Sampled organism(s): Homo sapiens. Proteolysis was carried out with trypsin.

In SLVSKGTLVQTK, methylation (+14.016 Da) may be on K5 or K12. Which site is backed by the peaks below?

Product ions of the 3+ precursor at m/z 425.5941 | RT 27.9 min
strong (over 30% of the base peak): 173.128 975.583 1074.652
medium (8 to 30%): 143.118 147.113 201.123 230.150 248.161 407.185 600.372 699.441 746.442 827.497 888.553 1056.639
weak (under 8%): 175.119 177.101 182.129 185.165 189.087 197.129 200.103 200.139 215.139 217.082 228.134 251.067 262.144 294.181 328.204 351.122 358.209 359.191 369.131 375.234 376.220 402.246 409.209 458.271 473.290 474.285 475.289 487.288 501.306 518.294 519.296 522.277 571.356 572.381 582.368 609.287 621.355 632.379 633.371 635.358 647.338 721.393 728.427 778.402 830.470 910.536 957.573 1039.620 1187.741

Putting the modification on K5 matches y1 at 147.113, y2 at 248.161 and y7 at 746.442; putting it on K12 does not. The modification lies on K5, hence SLVSK(me)GTLVQTK.

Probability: 0.90
Annotation: 147.113 [y1], 173.128 [a2], 197.129 [int TL-H2O], 200.139 [int K(me)G], 201.123 [b2], 215.139 [int TL], 228.134 [int VQ], 230.150 [y2-H2O], 248.161 [y2], 358.209 [y3-H2O], 359.191 [y3-NH3], 376.220 [y3], 475.289 [y4], 728.427 [y7-H2O], 746.442 [y7], 888.553 [y8], 957.573 [y9-H2O], 975.583 [y9], 1056.639 [y10-H2O], 1074.652 [y10], 1187.741 [y11]